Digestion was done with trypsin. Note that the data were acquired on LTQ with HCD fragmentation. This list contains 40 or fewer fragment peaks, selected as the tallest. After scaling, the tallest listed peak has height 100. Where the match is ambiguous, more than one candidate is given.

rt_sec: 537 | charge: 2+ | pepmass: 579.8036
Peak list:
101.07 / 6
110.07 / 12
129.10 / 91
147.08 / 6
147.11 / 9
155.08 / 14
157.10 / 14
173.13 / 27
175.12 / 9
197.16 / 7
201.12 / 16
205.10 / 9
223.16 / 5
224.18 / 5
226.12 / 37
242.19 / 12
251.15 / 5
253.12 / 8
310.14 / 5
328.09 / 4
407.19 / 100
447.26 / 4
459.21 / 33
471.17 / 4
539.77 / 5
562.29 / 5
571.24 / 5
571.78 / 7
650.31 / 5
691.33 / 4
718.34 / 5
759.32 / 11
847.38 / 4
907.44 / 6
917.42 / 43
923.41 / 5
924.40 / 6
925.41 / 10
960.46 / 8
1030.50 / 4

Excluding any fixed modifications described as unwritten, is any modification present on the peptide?
Nope.

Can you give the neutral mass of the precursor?
That works out to 1157.593 Da: (m/z − 1.00728) × 2.

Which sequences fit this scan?
KLPEEDVSNK
ID confidence: high, 99%
Not ruled out: none close

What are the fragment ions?
129.10 = y1-18, 147.11 = y1, 224.18 = b2-18, 242.19 = b2, 447.26 = y4, 459.21 = y8^2, 471.17 = internal-PEED, 691.33 = y6, 917.42 = y8, 1030.50 = y9

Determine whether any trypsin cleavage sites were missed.
1 missed: after K1.

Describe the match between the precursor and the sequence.
The calculated m/z equals 579.8037; accordingly, the error equals -0.1 ppm.